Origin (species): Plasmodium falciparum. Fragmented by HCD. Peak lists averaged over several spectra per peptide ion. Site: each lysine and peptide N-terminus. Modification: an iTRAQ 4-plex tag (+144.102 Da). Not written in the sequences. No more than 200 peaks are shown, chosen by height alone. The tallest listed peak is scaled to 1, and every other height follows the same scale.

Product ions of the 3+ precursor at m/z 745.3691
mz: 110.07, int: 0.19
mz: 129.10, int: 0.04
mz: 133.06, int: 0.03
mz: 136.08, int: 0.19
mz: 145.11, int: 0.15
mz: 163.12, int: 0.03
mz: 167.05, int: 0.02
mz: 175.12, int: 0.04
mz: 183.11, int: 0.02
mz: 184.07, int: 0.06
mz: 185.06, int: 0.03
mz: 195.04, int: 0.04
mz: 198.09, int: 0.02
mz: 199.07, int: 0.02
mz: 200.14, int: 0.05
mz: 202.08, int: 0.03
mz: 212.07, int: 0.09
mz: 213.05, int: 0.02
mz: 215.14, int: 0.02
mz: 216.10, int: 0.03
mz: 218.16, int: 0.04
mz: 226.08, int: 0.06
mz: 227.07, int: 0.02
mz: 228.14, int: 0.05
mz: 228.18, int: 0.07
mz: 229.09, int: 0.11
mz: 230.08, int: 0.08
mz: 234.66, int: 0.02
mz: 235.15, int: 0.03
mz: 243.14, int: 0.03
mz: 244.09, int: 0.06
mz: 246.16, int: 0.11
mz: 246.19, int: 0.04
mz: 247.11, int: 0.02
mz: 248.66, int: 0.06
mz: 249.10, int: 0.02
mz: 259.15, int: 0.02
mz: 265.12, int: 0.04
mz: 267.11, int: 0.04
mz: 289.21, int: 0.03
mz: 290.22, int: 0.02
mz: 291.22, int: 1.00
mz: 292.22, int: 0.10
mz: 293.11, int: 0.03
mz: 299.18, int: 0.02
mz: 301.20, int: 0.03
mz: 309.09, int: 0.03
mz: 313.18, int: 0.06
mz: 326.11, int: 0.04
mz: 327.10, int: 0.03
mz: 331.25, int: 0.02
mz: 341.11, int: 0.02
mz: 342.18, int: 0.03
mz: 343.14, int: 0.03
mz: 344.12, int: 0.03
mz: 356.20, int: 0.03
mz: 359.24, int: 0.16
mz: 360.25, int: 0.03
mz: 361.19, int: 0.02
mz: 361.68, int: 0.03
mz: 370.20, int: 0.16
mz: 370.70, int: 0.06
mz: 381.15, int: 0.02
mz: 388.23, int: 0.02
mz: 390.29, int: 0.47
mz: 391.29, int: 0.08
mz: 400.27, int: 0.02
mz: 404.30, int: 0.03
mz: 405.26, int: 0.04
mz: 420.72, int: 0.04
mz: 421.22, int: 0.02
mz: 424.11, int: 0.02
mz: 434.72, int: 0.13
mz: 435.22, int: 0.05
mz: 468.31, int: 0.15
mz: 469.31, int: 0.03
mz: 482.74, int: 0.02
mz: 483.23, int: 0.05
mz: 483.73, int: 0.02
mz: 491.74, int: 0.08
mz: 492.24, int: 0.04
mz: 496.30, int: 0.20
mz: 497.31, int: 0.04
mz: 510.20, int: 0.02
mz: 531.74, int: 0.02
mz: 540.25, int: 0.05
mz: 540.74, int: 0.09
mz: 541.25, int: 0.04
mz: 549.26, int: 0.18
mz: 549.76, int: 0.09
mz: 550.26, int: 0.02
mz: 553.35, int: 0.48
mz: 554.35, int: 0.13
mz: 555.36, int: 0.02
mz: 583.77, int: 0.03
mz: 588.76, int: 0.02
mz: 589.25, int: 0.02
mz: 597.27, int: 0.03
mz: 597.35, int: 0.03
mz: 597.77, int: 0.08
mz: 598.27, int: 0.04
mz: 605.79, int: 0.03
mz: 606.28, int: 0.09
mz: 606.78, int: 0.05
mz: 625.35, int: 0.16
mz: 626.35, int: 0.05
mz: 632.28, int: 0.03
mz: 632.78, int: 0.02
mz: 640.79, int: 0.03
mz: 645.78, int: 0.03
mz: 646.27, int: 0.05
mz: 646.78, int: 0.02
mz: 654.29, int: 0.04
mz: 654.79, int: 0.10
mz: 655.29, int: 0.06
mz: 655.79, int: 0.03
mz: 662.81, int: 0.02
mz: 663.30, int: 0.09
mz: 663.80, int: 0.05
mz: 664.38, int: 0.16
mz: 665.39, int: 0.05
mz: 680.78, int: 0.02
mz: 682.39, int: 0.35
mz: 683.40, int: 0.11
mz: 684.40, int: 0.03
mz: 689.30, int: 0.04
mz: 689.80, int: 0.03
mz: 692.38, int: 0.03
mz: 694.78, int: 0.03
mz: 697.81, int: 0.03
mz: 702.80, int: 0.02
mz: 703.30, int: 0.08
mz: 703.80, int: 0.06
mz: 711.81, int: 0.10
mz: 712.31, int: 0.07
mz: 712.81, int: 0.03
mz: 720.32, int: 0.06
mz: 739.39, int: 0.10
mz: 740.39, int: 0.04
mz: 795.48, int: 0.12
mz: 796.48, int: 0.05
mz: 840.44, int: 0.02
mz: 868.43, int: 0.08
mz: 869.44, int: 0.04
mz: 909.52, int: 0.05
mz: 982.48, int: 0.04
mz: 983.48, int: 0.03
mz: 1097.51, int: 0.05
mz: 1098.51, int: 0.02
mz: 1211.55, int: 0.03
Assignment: TIHENENDNNNLEYVK
Posterior probability: 0.99
Competing matches: none
Modified residues: only the fixed ones | Calculated monoisotopic mass: 2233.0855 Da | Explained intensity: 82% | Bond coverage: 15 of 15
Interpreted peaks: 110.07 immonium H; 136.08 immonium Y; 145.11 cleaved tag; 200.14 int NL-28; 202.08 int ND-28; 215.14 int LE-28; 216.10 int EN-28; 218.16 a_1; 226.08 int EN-18; 228.14 int NL; 229.09 int NN; 230.08 int ND; 243.14 int LE; 244.09 int EN; 246.16 b_1; 248.66 b_3(2+); 249.10 int HE-18; 265.12 int EY-28; 267.11 int HE; 291.22 y_1; 292.22 y_1 isotope; 293.11 int EY; 313.18 b_4(2+); 331.25 a_2; 342.18 int NNL; 343.14 int NNN; 344.12 int NDN; 359.24 b_2; 360.25 b_2 isotope; 361.19 b_5-18(2+); 361.68 b_5-17(2+); 370.20 b_5(2+); 370.70 b_5(2+) isotope; 381.15 int HEN; 390.29 y_2; 391.29 y_2 isotope; 434.72 b_6(2+); 435.22 b_6(2+) isotope; 468.31 a_3; 469.31 a_3 isotope; 482.74 b_7-18(2+); 483.23 b_7-17(2+); 483.73 b_7-17(2+) isotope; 491.74 b_7(2+); 492.24 b_7(2+) isotope; 496.30 b_3; 497.31 b_3 isotope; 510.20 int HENE; 540.25 b_8-18(2+); 540.74 b_8-17(2+); 541.25 b_8-17(2+) isotope; 549.26 b_8(2+); 549.76 b_8(2+) isotope; 550.26 b_8(2+) 2nd isotope; 553.35 y_3; 554.35 y_3 isotope; 555.36 y_3 2nd isotope; 597.27 b_9-18(2+); 597.35 a_4; 597.77 b_9-17(2+); 598.27 b_9-17(2+) isotope; 606.28 b_9(2+); 606.78 b_9(2+) isotope; 625.35 b_4; 626.35 b_4 isotope; 654.29 b_10-18(2+); 654.79 b_10-17(2+); 655.29 b_10-17(2+) isotope; 655.79 b_10-17(2+) 2nd isotope; 663.30 b_10(2+); 663.80 b_10(2+) isotope; 664.38 y_4-18; 665.39 y_4-18 isotope; 682.39 y_4; 683.40 y_4 isotope; 684.40 y_4 2nd isotope; 711.81 b_11-17(2+); 712.31 b_11-17(2+) isotope; 712.81 b_11-17(2+) 2nd isotope; 720.32 b_11(2+); 739.39 b_5; 740.39 b_5 isotope; 795.48 y_5; 796.48 y_5 isotope; 840.44 a_6; 868.43 b_6; 869.44 b_6 isotope; 909.52 y_6; 982.48 b_7; 983.48 b_7 isotope; 1097.51 b_8; 1098.51 b_8 isotope; 1211.55 b_9